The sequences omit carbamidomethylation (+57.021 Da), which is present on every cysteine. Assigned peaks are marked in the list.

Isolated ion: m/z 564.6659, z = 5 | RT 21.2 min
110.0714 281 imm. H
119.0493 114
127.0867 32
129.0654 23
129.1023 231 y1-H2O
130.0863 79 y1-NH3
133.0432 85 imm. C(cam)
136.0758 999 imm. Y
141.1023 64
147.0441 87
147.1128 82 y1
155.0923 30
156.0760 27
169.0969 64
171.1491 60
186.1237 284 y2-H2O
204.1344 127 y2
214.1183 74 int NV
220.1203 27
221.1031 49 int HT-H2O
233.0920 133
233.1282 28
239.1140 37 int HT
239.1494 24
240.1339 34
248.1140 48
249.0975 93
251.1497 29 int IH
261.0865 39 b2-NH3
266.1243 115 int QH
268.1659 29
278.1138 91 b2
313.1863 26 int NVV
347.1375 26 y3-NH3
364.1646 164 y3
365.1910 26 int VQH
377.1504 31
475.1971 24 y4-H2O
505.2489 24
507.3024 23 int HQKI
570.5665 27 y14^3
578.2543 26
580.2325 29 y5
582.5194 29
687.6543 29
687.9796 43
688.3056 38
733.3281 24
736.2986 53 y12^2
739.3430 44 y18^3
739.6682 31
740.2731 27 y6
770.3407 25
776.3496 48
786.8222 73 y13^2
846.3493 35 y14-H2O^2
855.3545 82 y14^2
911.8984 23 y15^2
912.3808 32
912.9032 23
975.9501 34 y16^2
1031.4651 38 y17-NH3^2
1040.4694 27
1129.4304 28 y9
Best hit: YNVVQHQKIHTGERPYECSECGK
Assignment confidence: firm, 99%
Monoisotopic mass: 2818.2915 Da | Mass error: +0.6 ppm | Explained intensity: 72% | Backbone bonds with an ion: 13 of 22 | Residues whose order the peaks leave open: Y1-N2, V3-Q5, H6-Q7, G12-R14, P15-E17, S19-E20

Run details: Sample details: run type: standard. Note that fragmentation was by HCD. No biological sample was used; the peptides were synthesised.